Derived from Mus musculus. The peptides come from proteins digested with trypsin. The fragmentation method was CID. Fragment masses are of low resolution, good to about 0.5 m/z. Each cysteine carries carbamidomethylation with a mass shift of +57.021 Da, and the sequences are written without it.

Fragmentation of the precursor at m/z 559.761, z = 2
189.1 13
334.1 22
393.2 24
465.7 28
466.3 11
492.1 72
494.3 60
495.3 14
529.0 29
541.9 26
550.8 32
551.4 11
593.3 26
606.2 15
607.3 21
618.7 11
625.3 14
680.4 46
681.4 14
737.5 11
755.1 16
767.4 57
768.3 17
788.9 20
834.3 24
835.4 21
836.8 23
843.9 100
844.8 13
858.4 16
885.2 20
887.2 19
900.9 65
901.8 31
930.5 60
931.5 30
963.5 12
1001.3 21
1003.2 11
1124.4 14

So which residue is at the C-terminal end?
Arginine [R].

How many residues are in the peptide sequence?
A total of 10 residues.

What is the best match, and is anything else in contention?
{"TSYSSVTMSR": "99%"}

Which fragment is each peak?
189.1 [b2+], 334.1 [b3-H2O+], 393.2 [y3+], 465.7 [y8++], 494.3 [y4+], 495.3 [y4+ 13C], 550.8 [prec-H2O++], 593.3 [y5+], 607.3 [b6-H2O+], 625.3 [b6+], 680.4 [y6+], 681.4 [y6+ 13C], 767.4 [y7+], 768.3 [y7+ 13C], 930.5 [y8+], 931.5 [y8+ 13C]

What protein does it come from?
Keratin, type II cytoskeletal 79 (Krt79, Q8VED5), residues 31 to 40.

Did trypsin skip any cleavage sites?
None were missed.